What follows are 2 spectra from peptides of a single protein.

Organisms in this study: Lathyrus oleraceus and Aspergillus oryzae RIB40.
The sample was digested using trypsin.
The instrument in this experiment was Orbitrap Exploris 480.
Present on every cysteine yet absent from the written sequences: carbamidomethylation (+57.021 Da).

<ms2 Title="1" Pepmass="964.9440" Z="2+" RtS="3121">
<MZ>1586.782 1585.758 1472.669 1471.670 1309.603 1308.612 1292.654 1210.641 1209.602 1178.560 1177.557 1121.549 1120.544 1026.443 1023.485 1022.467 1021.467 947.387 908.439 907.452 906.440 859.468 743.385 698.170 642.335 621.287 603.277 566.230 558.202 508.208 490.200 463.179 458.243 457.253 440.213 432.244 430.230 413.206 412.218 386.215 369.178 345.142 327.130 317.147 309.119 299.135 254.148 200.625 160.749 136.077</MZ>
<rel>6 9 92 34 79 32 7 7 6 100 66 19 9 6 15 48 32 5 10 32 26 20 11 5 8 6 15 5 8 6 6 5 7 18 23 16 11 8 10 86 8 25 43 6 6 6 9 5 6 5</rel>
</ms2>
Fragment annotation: 386.215 = y(4); 457.253 = y(5); 642.335 = y(7); 743.385 = y(8); 906.440 = y(9); 1021.467 = y(10); 1120.544 = y(11); 1177.557 = y(12); 1308.612 = y(13); 1471.670 = y(14); 345.142 = b(4); 621.287 = b(6); 327.130 = b(4)-H2O; 440.213 = b(5)-H2O; 603.277 = b(6)-H2O; 317.147 = a(4); 136.077 = immonium Y
Candidate sequences:
1. ADGTIYMGVDYTNAAPGGR, secure, 99%

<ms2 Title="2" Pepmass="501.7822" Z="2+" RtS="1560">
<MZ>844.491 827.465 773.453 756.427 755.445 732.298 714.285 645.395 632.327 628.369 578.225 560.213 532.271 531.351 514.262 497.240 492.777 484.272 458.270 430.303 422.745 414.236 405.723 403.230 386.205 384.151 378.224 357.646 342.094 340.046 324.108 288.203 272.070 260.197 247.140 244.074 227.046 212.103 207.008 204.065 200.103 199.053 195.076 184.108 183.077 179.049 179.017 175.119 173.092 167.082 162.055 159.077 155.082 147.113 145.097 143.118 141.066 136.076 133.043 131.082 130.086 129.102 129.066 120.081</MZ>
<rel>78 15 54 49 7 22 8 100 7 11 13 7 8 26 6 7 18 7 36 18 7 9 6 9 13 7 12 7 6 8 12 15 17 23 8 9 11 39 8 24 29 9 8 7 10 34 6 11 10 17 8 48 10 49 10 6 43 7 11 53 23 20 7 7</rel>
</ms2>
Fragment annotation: 147.113 = y(1); 260.197 = y(2); 430.303 = y(4); 531.351 = y(5); 645.395 = y(6); 773.453 = y(7); 844.491 = y(8); 422.745 = y(8)++; 159.077 = b(2); 129.102 = y(1)-H2O; 130.086 = y(1)-NH3; 628.369 = y(6)-NH3; 755.445 = y(7)-H2O; 756.427 = y(7)-NH3; 378.224 = y(7)-H2O++; 827.465 = y(8)-NH3; 414.236 = y(8)-NH3++; 141.066 = b(2)-H2O; 212.103 = b(3)-H2O; 131.082 = a(2); 492.777 = precursor-H2O++; 145.097 = internal TA-CO; 155.082 = internal TA-H2O; 173.092 = internal TA; 200.103 = internal AQ; 386.205 = internal NTGL
Candidate sequences:
1. GTAQNTGLIK, secure, 99%

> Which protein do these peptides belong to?
endo-1,3(4)-beta-glucanase (AO090003000825, Q2UKF8, Aspergillus oryzae).

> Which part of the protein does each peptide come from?
GTAQNTGLIK (181-190), ADGTIYMGVDYTNAAPGGR (191-209).

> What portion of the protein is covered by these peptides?
Sequence coverage is 6% (29 of 469 residues).